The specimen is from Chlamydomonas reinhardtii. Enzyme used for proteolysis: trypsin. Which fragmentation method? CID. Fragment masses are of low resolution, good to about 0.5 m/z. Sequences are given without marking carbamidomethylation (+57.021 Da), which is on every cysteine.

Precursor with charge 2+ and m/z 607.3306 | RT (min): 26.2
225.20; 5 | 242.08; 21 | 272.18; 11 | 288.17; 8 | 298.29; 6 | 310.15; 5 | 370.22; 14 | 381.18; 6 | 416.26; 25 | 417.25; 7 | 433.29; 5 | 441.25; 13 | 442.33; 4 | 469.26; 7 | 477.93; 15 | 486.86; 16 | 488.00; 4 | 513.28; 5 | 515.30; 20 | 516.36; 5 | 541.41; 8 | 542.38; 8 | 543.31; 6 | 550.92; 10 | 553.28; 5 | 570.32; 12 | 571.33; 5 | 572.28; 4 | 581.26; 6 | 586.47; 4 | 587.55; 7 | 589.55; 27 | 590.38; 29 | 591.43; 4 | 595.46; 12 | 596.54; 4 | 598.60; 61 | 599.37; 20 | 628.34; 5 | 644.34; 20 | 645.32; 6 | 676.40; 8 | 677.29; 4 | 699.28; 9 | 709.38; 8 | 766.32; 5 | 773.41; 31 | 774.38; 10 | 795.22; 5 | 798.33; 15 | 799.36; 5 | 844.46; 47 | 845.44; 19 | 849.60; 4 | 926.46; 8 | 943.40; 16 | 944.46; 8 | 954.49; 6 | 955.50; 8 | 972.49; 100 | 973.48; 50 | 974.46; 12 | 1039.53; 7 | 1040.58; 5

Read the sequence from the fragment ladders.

At charge 2+, a precursor m/z of 607.3306 gives a neutral mass of 1212.647 Da.

y ions in order from the C-terminus, measured from water plus a proton (19.018):
y2 288.17: +269.15 = a gap that fits L/I + R (order open)
y3 416.26: +128.09 = K/Q
y4 515.30: +99.04 = V
y5 644.34: +129.04 = E
y6 773.41: +129.07 = E
y7 844.46: +71.05 = A
y8 972.49: +128.03 = K/Q
Subtracting the last y ion from MH+: 241.16 = a gap that fits K/Q + L/I (order open)

b ions: N-terminus first, starting mass one proton (1.007):
b2 242.08: +241.07 = a gap that fits K/Q + L/I (order open)
b3 370.22: +128.14 = K/Q
b4 441.25: +71.03 = A
b5 570.32: +129.07 = E
b6 699.28: +128.96 = E
b7 798.33: +99.05 = V
b8 926.46: +128.13 = K/Q
b9 1039.53: +113.07 = L/I
Last b ion to whole peptide (MH+, less water): 156.11 = R

So far the sequence reads [241.07 Da](K/Q)AEEV(K/Q)LR, with masses in place of the unread parts. Each L may be isoleucine.

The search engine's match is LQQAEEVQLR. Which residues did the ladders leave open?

241.07 = LQ (calculated 241.143)
Total: 1212.646 Da calculated, 1212.647 Da from the precursor.

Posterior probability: 99%
Labelled peaks:
225.20  b2-NH3
242.08  b2
288.17  y2
370.22  b3
416.26  y3
417.25  y3 13C
441.25  b4
442.33  b4 13C
477.93  y8-H2O(2+)
486.86  y8(2+)
515.30  y4
516.36  y4 13C
550.92  y9(2+)
553.28  b5-NH3
570.32  b5
571.33  b5 13C
598.60  prec-H2O(2+)
644.34  y5
645.32  y5 13C
699.28  b6
773.41  y6
774.38  y6 13C
798.33  b7
799.36  b7 13C
844.46  y7
845.44  y7 13C
926.46  b8
954.49  y8-H2O
955.50  y8-NH3
972.49  y8
973.48  y8 13C
1039.53  b9
1040.58  b9 13C